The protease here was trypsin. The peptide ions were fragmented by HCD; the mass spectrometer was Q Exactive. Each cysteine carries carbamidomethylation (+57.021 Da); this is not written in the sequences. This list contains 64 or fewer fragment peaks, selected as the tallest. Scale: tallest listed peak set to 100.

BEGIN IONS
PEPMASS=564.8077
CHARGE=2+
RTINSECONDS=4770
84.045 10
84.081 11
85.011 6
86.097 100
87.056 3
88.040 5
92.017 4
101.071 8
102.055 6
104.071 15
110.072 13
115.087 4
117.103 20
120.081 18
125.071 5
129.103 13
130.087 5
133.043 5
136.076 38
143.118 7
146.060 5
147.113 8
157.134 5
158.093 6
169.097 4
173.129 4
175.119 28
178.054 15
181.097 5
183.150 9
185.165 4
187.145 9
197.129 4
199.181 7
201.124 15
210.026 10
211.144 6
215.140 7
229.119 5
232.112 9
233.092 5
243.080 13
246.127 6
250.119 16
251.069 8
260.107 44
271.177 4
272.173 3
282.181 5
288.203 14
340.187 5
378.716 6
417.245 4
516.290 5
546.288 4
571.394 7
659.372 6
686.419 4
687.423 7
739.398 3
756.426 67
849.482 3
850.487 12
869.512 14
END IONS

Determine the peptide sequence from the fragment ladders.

For the precursor at m/z 564.8077 in charge state 2+, the neutral mass is 1127.601 Da.

The y ladder begins at 19.018 (water plus a proton) and is read from the C-terminus:
y1 175.119: +156.101 = R
y2 288.203: +113.084 = L/I
y3 417.245: +129.042 = E
y4 546.288: +129.043 = E
y5 659.372: +113.084 = L/I
y6 756.426: +97.054 = P
y7 869.512: +113.086 = L/I
MH+ - last y ion: 259.10 = a gap consistent with C(+57.02) + V, or M + Q

Sequence with mass gaps: [259.10]LPLEELR. L stands for leucine or isoleucine, which have the same mass.

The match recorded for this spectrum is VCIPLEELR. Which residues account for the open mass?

VC(+57.02) accounts for the 259.10 gap (calc. 259.099).
Total: 1127.601 Da calculated, 1127.601 Da from the precursor.

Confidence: 99%
Fragment matches: y1+ +R at 175.119; y2+ +L at 288.203; y3+ +E at 417.245; y4+ +E at 546.288; y5+ +L at 659.372; y6+ +P at 756.426; y6++ at 378.716; y7+ +I at 869.512; b2+ +VC at 260.107; y1-NH3+ at 158.093; y2-NH3+ at 271.177; y6-NH3+ at 739.398; a2+ at 232.112; internal-IP-CO at 183.150; internal-IP at 211.144; internal-PLE at 340.187; E-H2O immonium at 84.045; L/I immonium at 86.097; E immonium at 102.055; C(cam) immonium at 133.043